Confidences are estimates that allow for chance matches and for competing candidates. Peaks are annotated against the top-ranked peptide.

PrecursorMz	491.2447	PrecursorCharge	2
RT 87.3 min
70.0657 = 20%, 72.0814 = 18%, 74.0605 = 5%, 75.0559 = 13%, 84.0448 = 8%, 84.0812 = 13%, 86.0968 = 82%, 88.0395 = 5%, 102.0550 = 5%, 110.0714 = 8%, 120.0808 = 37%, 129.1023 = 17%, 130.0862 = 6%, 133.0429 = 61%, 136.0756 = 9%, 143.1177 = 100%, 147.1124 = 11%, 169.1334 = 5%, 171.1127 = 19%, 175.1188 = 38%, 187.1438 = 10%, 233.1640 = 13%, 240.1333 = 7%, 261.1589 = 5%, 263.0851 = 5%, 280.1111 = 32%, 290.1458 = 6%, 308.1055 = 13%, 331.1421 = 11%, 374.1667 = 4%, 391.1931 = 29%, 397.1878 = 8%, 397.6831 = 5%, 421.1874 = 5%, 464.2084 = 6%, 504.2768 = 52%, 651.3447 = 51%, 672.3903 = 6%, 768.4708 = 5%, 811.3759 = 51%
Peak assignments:
  175.1188 y(1)
  290.1458 y(2)
  391.1931 y(3)
  504.2768 y(4)
  651.3447 y(5)
  811.3759 y(6)
  171.1127 b(2)
  331.1421 b(3)
  374.1667 y(3)-NH3
  397.1878 y(6)-H2O^2
  143.1177 a(2)
  233.1640 internal FL-CO
  261.1589 internal FL
  280.1111 internal C[Carbamidomethyl]F-CO
  308.1055 internal C[Carbamidomethyl]F
  421.1874 internal IC[Carbamidomethyl]F
  74.0605 imm. T
  86.0968 imm. L/I
  88.0395 imm. D
  120.0808 imm. F
  133.0429 imm. C(cam)
Sequence: GIC[Carbamidomethyl]FLTDR
Probability correct: 99%
Modifications: carbamidomethylation on C3 | Formula: C42H68N12O13S | Calculated monoisotopic mass: 980.4750 Da | Bond coverage: 6 of 7 | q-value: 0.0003 | Protein: WD repeat and coiled-coil-containing protein (Wdcp, Q6NV72) | Location: 382-389 | Neutral mass: 980.475 Da

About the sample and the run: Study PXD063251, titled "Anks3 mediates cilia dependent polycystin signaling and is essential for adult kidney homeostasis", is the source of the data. The analysed material came from Mus musculus. The sample: strain: Pkd1 flox/flox; Pax8rtTA; TetOCre; material: primary kidney cell culture; extract: anti-Anks3 immunoprecipitate, 75 kDa gel band. The protease used was trypsin. The instrument was Q Exactive Plus.